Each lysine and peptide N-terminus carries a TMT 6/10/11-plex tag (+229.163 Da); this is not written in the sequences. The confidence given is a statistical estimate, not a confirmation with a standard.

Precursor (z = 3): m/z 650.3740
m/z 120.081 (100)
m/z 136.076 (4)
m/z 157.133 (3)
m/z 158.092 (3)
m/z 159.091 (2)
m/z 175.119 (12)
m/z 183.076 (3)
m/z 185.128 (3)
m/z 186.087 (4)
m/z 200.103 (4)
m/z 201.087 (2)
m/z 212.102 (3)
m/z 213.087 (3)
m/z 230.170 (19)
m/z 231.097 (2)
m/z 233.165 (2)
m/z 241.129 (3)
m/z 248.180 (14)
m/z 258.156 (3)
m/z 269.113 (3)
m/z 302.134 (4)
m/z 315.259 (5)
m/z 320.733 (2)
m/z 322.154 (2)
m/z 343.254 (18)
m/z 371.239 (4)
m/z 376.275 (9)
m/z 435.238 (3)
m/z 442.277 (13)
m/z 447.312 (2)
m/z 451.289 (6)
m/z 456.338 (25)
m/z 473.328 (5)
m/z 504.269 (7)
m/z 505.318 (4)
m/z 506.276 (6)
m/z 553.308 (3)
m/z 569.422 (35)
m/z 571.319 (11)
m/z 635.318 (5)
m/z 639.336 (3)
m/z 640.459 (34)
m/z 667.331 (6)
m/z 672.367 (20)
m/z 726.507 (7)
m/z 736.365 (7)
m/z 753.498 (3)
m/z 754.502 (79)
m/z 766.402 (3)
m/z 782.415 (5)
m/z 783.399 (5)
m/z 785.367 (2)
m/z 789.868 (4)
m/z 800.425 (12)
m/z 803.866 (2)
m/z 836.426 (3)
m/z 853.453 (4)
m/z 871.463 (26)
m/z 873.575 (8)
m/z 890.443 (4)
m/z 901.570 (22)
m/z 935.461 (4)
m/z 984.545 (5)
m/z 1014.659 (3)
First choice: ILLANFLAQTEALM[Oxidation]R
Match probability: 0.99
Calculated mass: 1948.1019 Da | Precursor mass error: -0.9 ppm | Matched intensity: 82% | Backbone bonds with an ion: 13 of 14 | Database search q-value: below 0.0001 | Neutral mass: 1948.100 Da
Fragment assignments:
120.08,immonium F
157.13,int. LA-CO
158.09,y1-NH3
175.12,y1
183.08,int. EA-H2O
185.13,int. LA
186.09,int. AN
200.10,int. AQ
201.09,int. EA
213.09,int. TE-H2O
230.17,intact tag
231.10,int. TE
258.16,y2-CH4SO
302.13,int. TEA
315.26,a1
322.15,y2
343.25,b1
371.24,y3-CH4SO
435.24,y3
442.28,y4-CH4SO
456.34,b2
506.28,y4
569.42,b3
571.32,y5-CH4SO
635.32,y5
640.46,b4
672.37,y6-CH4SO
726.51,a5
736.37,y6
754.50,b5
800.43,y7-CH4SO
871.46,y8-CH4SO
873.58,a6
901.57,b6
935.46,y8
984.55,y9-CH4SO
1014.66,b7

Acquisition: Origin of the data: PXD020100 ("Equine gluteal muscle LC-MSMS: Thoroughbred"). Sample organism: Equus caballus. Conditions of this sample: strain: Thoroughbred; material: gluteus medius muscle; mixed groups: 5 RER-susceptible and 5 control horses in one TMT11 multiplex. Digestion was done with trypsin. Recorded on Q Exactive HF.